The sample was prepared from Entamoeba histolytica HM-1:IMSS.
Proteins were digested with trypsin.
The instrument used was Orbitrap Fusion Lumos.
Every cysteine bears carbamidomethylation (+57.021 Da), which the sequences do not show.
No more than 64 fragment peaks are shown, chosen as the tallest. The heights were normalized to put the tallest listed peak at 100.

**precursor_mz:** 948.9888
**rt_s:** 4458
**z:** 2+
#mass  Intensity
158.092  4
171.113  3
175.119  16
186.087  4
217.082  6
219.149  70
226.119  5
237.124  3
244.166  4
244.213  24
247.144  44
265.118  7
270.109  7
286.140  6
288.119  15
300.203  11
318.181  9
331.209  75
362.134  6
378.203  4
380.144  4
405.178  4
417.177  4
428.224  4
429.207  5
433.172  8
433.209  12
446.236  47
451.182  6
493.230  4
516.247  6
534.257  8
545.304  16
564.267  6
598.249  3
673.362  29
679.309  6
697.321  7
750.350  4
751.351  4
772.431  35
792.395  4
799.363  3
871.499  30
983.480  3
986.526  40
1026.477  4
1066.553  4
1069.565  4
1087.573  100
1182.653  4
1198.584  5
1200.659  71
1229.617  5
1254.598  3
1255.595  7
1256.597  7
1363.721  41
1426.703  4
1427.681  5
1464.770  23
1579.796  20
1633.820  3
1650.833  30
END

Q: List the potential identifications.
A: FVADTYLTDVVQVN(deam)GVR
Probability correct: 0.99
Not ruled out: -

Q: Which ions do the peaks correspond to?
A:
| m/z | ion |
|---|---|
| 175.12 | y1 +R |
| 331.21 | y3 +GV |
| 446.24 | y4 +N(deam) |
| 545.30 | y5 +V |
| 673.36 | y6 +Q |
| 772.43 | y7 +V |
| 871.50 | y8 +V |
| 986.53 | y9 +D |
| 1087.57 | y10 +T |
| 1200.66 | y11 +L |
| 1363.72 | y12 +Y |
| 1464.77 | y13 +T |
| 1579.80 | y14 +D |
| 1650.83 | y15 +A |
| 247.14 | b2 +FV |
| 318.18 | b3 +A |
| 433.21 | b4 +D |
| 534.26 | b5 +T |
| 697.32 | b6 +Y |
| 1026.48 | b9 +LTD |
| 158.09 | y1-NH3 |
| 428.22 | y4-H2O |
| 429.21 | y4-NH3 |
| 1069.57 | y10-H2O |
| 1182.65 | y11-H2O |
| 1633.82 | y15-NH3 |
| 516.25 | b5-H2O |
| 679.31 | b6-H2O |
| 792.40 | b7-H2O |
| 219.15 | a2 |
| 171.11 | VA internal |
| 217.08 | DT internal |
| 237.12 | TY-CO internal |
| 265.12 | TY internal |
| 270.11 | ADT-H2O internal |
| 286.14 | VAD internal |
| 288.12 | ADT internal |
| 362.13 | DTY-H2O internal |
| 378.20 | TYL internal |
| 380.14 | DTY internal |
| 451.18 | ADTY internal |
| 493.23 | DTYL internal |